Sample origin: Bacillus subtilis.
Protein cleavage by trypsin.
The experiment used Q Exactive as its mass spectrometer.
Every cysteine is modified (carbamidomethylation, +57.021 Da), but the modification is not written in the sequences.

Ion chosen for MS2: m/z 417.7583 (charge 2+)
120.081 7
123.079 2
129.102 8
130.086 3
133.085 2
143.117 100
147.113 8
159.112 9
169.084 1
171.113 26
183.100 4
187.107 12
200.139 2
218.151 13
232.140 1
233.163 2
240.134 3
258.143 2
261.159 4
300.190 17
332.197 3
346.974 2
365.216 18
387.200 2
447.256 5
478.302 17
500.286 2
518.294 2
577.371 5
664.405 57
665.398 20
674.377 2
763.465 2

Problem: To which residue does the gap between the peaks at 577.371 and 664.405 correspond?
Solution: For a gap of 87.034, the match is serine (S), with residue mass 87.032.

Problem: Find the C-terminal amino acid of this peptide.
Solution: The residue is lysine (K).

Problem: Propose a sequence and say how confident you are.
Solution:
* AVSVLFAK | 0.99

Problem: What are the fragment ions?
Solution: a2 (143.117), y6 (664.405), b2 (171.113), y3 (365.216), internal-SVL (300.190), y4 (478.302), y2 (218.151), internal-VS (187.107), internal-VS-28 (159.112), y1-18 (129.102), y1 (147.113), imm(F) (120.081), y5 (577.371), internal-LF (261.159), y1-17 (130.086), internal-LFA (332.197), b3-18 (240.134), b3 (258.143), y7 (763.465), y2-18 (200.139), internal-LF-28 (233.163)